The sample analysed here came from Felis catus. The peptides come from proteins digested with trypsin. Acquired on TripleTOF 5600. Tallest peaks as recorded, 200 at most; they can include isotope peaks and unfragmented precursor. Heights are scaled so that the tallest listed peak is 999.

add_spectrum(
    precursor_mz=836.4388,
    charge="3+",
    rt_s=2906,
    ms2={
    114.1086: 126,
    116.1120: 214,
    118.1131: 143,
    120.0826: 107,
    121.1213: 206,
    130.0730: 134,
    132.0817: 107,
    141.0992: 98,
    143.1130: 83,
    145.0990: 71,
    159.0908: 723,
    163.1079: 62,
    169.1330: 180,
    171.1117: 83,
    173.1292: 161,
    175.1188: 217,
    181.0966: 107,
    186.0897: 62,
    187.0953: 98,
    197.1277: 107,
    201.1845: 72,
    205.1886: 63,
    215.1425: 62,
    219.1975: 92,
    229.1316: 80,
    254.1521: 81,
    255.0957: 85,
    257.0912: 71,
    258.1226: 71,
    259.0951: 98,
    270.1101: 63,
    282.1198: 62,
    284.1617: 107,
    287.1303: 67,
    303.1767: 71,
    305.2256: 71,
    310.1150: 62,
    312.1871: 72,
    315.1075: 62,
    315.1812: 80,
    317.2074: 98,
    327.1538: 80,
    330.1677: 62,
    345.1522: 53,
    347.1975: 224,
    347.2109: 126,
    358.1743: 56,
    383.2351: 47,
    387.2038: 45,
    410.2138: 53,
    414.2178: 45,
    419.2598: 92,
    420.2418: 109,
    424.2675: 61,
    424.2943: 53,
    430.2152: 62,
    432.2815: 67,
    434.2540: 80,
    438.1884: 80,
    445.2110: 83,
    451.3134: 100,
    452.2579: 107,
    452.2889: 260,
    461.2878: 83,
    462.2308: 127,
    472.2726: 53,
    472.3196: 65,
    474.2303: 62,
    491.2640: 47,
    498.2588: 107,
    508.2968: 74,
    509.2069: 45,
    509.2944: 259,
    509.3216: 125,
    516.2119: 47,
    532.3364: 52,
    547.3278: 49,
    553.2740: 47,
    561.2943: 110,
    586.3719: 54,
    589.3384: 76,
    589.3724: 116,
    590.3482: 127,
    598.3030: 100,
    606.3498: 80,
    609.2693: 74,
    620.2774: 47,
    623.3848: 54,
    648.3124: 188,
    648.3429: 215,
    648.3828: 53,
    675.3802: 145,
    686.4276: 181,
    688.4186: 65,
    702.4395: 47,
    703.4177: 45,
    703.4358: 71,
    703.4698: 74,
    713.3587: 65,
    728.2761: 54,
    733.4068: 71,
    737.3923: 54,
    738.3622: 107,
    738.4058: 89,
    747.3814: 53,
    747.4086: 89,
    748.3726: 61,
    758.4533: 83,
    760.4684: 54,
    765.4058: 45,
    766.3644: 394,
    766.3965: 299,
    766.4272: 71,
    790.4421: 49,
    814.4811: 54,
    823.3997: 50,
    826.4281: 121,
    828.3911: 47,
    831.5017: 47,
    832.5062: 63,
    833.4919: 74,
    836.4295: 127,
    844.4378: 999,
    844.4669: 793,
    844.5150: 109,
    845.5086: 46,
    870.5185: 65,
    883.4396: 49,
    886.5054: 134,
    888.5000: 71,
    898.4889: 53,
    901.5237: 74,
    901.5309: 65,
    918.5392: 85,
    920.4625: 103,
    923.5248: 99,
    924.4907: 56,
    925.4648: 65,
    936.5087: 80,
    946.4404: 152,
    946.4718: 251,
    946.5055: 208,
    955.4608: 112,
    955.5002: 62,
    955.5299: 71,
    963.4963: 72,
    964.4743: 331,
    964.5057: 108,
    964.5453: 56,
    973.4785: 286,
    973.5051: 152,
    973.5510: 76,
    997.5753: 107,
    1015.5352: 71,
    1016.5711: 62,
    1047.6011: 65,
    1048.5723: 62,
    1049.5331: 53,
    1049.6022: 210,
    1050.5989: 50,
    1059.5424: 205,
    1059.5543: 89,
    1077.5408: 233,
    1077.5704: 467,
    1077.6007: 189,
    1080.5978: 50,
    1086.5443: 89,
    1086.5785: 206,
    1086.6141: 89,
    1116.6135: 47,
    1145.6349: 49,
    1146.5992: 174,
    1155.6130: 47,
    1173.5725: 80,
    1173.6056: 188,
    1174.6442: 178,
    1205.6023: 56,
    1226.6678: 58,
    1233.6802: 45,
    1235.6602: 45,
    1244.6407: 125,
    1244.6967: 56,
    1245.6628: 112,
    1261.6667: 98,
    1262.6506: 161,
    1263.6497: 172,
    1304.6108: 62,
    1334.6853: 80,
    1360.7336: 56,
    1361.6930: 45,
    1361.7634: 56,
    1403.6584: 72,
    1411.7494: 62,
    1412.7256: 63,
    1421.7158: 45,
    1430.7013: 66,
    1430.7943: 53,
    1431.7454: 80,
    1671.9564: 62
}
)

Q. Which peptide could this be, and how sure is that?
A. (+304.21)-FGPC(+57.02)PTLWASLEPVSVDTAR, almost certain

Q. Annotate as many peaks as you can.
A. [(114.1086, "tag reporter"), (116.1120, "tag reporter"), (118.1131, "tag reporter"), (121.1213, "tag reporter"), (159.0908, "immonium W"), (175.1188, "y1"), (229.1316, "y2-NH3"), (284.1617, "internal-PVS"), (330.1677, "internal-SLE"), (347.1975, "y3"), (414.2178, "y8-NH3^2"), (445.2110, "y4-NH3"), (452.2889, "b1"), (462.2308, "y4"), (498.2588, "internal-PVSVD"), (509.2944, "b2"), (561.2943, "y5"), (606.3498, "b3"), (648.3429, "y6"), (747.4086, "y7"), (748.3726, "b4-H2O"), (766.3965, "b4"), (826.4281, "y8-H2O"), (836.4295, "precursor^3"), (844.4378, "y8"), (946.4718, "b6-H2O"), (955.5002, "y9-H2O"), (964.4743, "b6"), (973.5051, "y9"), (1059.5543, "b7-H2O"), (1077.5704, "b7"), (1086.5785, "y10"), (1155.6130, "y11-H2O"), (1173.6056, "y11"), (1235.6602, "a8"), (1244.6407, "y12"), (1245.6628, "b8-H2O"), (1263.6497, "b8"), (1334.6853, "b9"), (1412.7256, "y13-H2O"), (1421.7158, "b10"), (1430.7013, "y13")]